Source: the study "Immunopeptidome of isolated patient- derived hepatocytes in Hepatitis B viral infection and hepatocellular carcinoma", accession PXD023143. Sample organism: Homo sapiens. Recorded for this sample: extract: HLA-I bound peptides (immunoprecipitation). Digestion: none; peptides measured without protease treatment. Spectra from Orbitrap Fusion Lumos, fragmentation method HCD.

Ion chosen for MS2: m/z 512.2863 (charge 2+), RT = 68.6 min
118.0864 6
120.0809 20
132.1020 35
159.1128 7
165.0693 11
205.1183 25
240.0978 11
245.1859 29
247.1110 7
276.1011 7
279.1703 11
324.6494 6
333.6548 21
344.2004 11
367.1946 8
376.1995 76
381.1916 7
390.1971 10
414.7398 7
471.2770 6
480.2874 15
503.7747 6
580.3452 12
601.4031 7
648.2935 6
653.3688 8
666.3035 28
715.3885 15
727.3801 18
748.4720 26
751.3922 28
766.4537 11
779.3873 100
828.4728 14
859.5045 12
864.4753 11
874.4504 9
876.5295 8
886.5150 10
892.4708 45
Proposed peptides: {"M(ox)QFRSILI": 0.99}
Mods: oxidation on M1 | Molecular formula: C46H78N12O12S | Calculated mass: 1022.5583 Da | Error: -0.2 ppm | Intensity explained: 64% | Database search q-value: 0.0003 | Protein: Regulator of nonsense transcripts 1 (UPF1, Q92900) | Protein positions: 639-646 | Measured neutral mass: 1022.558 Da
Fragment matches: 120.0809 is Imm-F, 132.1020 is y1, 245.1859 is y2, 276.1011 is b2, 324.6494 is b5-18^2, 333.6548 is b5^2, 381.1916 is b6-18^2, 390.1971 is b6^2, 480.2874 is parent-64^2, 503.7747 is parent-17^2, 601.4031 is y5, 648.2935 is b5-18, 666.3035 is b5, 715.3885 is b6-64, 748.4720 is y6, 751.3922 is a6, 779.3873 is b6, 828.4728 is b7-64, 859.5045 is y7-17, 864.4753 is a7, 876.5295 is y7, 892.4708 is b7